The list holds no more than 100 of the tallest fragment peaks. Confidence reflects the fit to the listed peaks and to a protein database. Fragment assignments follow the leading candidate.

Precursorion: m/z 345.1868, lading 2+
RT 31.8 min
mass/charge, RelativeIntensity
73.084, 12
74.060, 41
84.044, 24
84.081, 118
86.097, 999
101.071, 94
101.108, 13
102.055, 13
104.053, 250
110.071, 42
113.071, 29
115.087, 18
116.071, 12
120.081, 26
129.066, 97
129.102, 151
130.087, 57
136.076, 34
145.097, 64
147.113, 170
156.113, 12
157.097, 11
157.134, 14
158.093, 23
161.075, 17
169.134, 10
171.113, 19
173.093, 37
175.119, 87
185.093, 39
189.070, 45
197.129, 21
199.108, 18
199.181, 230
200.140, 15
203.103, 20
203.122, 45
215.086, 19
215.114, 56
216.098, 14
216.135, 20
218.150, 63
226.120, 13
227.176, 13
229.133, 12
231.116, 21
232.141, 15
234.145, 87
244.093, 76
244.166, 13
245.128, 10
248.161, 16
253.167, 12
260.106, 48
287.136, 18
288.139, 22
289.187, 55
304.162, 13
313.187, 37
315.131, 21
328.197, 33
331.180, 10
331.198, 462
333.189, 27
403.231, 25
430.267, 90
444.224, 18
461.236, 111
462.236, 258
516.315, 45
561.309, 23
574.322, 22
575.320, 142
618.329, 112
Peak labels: 84.08 [immonium K-NH3], 101.07 [a2], 101.11 [immonium K], 104.05 [immonium M], 129.07 [b2], 129.10 [y1-H2O], 130.09 [y1-NH3], 147.11 [y1], 216.14 [y2-H2O], 234.15 [y2], 260.11 [b3], 288.14 [internal GMV], 313.19 [y3-H2O], 331.20 [y3], 430.27 [y4], 561.31 [y5], 618.33 [y6]
Best match: AGMVPSK
Confidence: 99%
Elemental formula: C29H52N8O9S; Error: +1.8 ppm; Matched intensity: 37%; Protein match: Mitochondrial antiviral-signaling protein (MAVS, Q7Z434); Location: 356-362; Order not shown by the fragments: none

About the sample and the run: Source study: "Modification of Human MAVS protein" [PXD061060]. Organism(s): Homo sapiens. Sample details: strain: HEK293; material: immunoprecipitated MAVS protein gel band; genotype: MAVS overexpression (plasmid transfection); time: 24 h after transfection; extract: MAVS immunoprecipitation, in-gel trypsin digest. Protease used: trypsin. Mass spectrometer Orbitrap Exploris 480, fragmentation HCD.